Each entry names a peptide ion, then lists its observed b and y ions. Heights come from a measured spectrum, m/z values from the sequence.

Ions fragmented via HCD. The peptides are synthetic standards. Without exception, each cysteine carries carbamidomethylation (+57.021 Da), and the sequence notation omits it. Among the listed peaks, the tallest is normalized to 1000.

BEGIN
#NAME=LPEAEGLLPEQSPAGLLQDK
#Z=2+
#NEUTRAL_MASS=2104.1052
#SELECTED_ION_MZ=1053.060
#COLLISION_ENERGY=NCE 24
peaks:
147.113 -> 30 "y1"
211.144 -> 30 "b2"
262.140 -> 50 "y2"
340.187 -> 50 "b3"
390.198 -> 70 "y3"
411.224 -> 50 "b4"
503.282 -> 90 "y4"
540.266 -> 140 "b5"
597.288 -> 150 "b6"
616.366 -> 20 "y5"
641.836 -> 20 "y12²⁺"
673.388 -> 50 "y6"
698.378 -> 20 "y13²⁺"
710.372 -> 490 "b7"
823.456 -> 770 "b8"
841.478 -> 140 "y8"
928.510 -> 90 "y9"
996.518 -> 60 "y19²⁺"
1049.551 -> 20 "b10"
1056.568 -> 40 "y10"
1177.610 -> 30 "b11"
1185.611 -> 20 "y11"
1264.642 -> 60 "b12"
1282.664 -> 1000 "y12"
1395.748 -> 180 "y13"
1432.732 -> 10 "b14"
1508.832 -> 20 "y14"
1565.853 -> 70 "y15"
1602.837 -> 20 "b16"
1694.896 -> 20 "y16"
1715.921 -> 10 "b17"
END

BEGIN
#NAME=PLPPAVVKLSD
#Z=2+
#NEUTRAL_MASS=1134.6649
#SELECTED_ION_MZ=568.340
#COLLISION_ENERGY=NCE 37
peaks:
134.045 -> 40 "y1"
211.144 -> 260 "b2"
221.077 -> 230 "y2"
308.197 -> 20 "b3"
334.161 -> 30 "y3"
366.219 -> 30 "y7²⁺"
414.745 -> 740 "y8²⁺"
462.256 -> 170 "y4"
463.271 -> 1000 "y9²⁺"
561.324 -> 120 "y5"
660.393 -> 100 "y6"
731.430 -> 120 "y7"
828.483 -> 200 "y8"
925.535 -> 150 "y9"
END

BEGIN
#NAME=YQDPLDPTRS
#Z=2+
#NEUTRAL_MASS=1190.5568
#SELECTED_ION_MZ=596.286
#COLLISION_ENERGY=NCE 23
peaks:
292.129 -> 610 "b2"
393.211 -> 90 "y7²⁺"
407.156 -> 500 "b3"
450.725 -> 90 "y8²⁺"
460.251 -> 360 "y4"
514.754 -> 50 "y9²⁺"
543.764 -> 60 "b9²⁺"
575.278 -> 140 "y5"
617.293 -> 30 "b5"
688.362 -> 30 "y6"
732.320 -> 160 "b6"
785.415 -> 840 "y7"
900.442 -> 1000 "y8"
END

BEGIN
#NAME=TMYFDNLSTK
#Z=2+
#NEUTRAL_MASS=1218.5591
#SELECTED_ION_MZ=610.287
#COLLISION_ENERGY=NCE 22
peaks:
147.113 -> 10 "y1"
233.095 -> 560 "b2"
248.160 -> 20 "y2"
335.193 -> 40 "y3"
396.159 -> 140 "b3"
448.277 -> 10 "y4"
494.243 -> 240 "y8²⁺"
543.227 -> 20 "b4"
559.763 -> 50 "y9²⁺"
562.320 -> 30 "y5"
677.346 -> 150 "y6"
824.415 -> 360 "y7"
987.478 -> 1000 "y8"
1118.519 -> 10 "y9"
END

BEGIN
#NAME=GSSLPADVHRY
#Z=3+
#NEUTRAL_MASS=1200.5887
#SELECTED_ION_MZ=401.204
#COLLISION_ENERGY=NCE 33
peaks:
145.061 -> 140 "b2"
182.081 -> 20 "y1"
232.093 -> 10 "b3"
238.124 -> 130 "y3²⁺"
287.658 -> 130 "y4²⁺"
338.182 -> 150 "y2"
345.177 -> 70 "b4"
380.690 -> 180 "y6²⁺"
429.217 -> 1000 "y7²⁺"
475.241 -> 430 "y3"
485.759 -> 20 "y8²⁺"
574.310 -> 480 "y4"
689.337 -> 680 "y5"
760.374 -> 760 "y6"
857.426 -> 310 "y7"
END

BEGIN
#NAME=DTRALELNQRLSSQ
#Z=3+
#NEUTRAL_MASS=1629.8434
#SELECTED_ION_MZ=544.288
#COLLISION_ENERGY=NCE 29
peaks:
147.076 -> 920 "y1"
217.082 -> 260 "b2"
234.108 -> 620 "y2"
279.156 -> 40 "b5²⁺"
321.140 -> 90 "y3"
343.677 -> 160 "b6²⁺"
359.696 -> 30 "y6²⁺"
373.183 -> 40 "b3"
400.219 -> 70 "b7²⁺"
416.717 -> 50 "y7²⁺"
434.225 -> 40 "y4"
444.220 -> 80 "b4"
457.241 -> 40 "b8²⁺"
473.259 -> 40 "y8²⁺"
521.270 -> 90 "b9²⁺"
557.304 -> 240 "b5"
590.326 -> 280 "y5"
599.320 -> 490 "b10²⁺"
655.862 -> 380 "b11²⁺"
686.347 -> 1000 "b6"
699.378 -> 900 "b12²⁺"
707.892 -> 10 "y12²⁺"
718.384 -> 290 "y6"
742.894 -> 840 "b13²⁺"
799.431 -> 260 "b7"
832.427 -> 300 "y7"
913.474 -> 60 "b8"
945.511 -> 40 "y8"
END

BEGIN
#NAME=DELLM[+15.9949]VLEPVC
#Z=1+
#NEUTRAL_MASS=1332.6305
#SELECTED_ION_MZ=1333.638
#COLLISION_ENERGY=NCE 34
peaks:
179.048 -> 480 "y1"
245.077 -> 340 "b2"
278.117 -> 290 "y2"
358.161 -> 880 "b3"
375.170 -> 1000 "y3"
471.245 -> 670 "b4"
504.212 -> 120 "y4"
617.296 -> 20 "y5"
618.280 -> 810 "b5"
717.349 -> 540 "b6"
830.433 -> 130 "b7"
959.475 -> 50 "b8"
END

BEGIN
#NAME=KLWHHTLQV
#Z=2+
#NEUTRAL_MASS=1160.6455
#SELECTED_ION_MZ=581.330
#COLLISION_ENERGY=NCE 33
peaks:
118.086 -> 133 "y1"
242.186 -> 233 "b2"
246.145 -> 500 "y2"
351.695 -> 67 "b5²⁺"
359.229 -> 83 "y3"
402.219 -> 517 "b6²⁺"
428.266 -> 217 "b3"
458.761 -> 567 "b7²⁺"
460.277 -> 50 "y4"
522.791 -> 1000 "b8²⁺"
565.325 -> 583 "b4"
597.336 -> 583 "y5"
702.383 -> 367 "b5"
734.394 -> 417 "y6"
803.431 -> 517 "b6"
916.515 -> 800 "b7"
920.474 -> 450 "y7"
1033.558 -> 267 "y8"
1044.574 -> 83 "b8"
END